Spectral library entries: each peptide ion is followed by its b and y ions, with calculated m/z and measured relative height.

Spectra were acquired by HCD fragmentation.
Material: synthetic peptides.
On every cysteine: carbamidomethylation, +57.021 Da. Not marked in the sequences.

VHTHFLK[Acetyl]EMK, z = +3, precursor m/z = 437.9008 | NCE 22
147.113 14 y1
237.135 28 b2
238.124 7 b4²⁺
278.153 39 y2
311.658 15 b5²⁺
338.182 2 b3
345.696 2 y5²⁺
368.200 11 b6²⁺
407.196 5 y3
419.231 26 y6²⁺
453.253 27 b7²⁺
475.241 25 b4
487.760 6 y7²⁺
517.775 67 b8²⁺
538.284 100 y8²⁺
577.301 39 y4
583.295 6 b9²⁺
606.813 73 y9²⁺
622.310 9 b5
690.385 27 y5
735.394 5 b6
837.454 19 y6
905.499 1 b7
974.513 5 y7
1034.542 5 b8

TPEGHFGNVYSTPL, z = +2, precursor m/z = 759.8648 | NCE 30
199.108 2 b2
229.155 100 y2
330.202 6 y3
420.685 2 b8²⁺
470.220 6 b9²⁺
522.231 2 b5
551.751 2 b10²⁺
669.299 3 b6
726.321 1 b7
840.363 6 b8
939.432 13 b9
1102.495 9 b10
1189.527 3 b11
1290.575 9 b12

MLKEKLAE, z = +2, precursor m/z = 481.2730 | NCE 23
148.060 17 y1
219.098 22 y2
245.132 34 b2
332.182 3 y3
359.211 47 y6²⁺
373.227 3 b3
407.746 33 b7²⁺
415.753 28 y7²⁺
460.277 6 y4
502.269 7 b4
589.319 31 y5
630.364 5 b5
717.414 100 y6
743.448 16 b6
814.486 13 b7
830.498 26 y7

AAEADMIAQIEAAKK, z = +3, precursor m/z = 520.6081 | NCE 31
143.081 73 b2
147.113 43 y1
272.124 18 b3
275.208 13 y2
346.245 8 y3
417.282 18 y4
429.756 26 y8²⁺
486.298 30 y9²⁺
546.325 31 y5
551.818 25 y10²⁺
589.229 9 b6
609.332 48 y11²⁺
644.850 75 y12²⁺
659.409 35 y6
702.313 6 b7
709.371 80 y13²⁺
744.890 30 y14²⁺
787.467 41 y7
858.504 100 y8
971.588 27 y9
1102.629 5 y10
1217.656 6 y11

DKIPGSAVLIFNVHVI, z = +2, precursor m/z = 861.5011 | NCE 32
132.102 1 y1
231.170 2 y2
244.129 79 b2
357.213 100 b3
368.229 22 y3
467.298 3 y4
581.341 6 y5
669.357 2 b7
683.398 29 y13²⁺
728.409 19 y6
739.940 6 y14²⁺
746.420 10 b14²⁺
768.425 5 b8
795.954 6 b15²⁺
841.493 11 y7
881.509 4 b9
954.577 13 y8
994.593 4 b10
1053.646 7 y9
1124.683 3 y10
1211.715 2 y11
1268.736 3 y12
1354.773 4 b13
1365.789 55 y13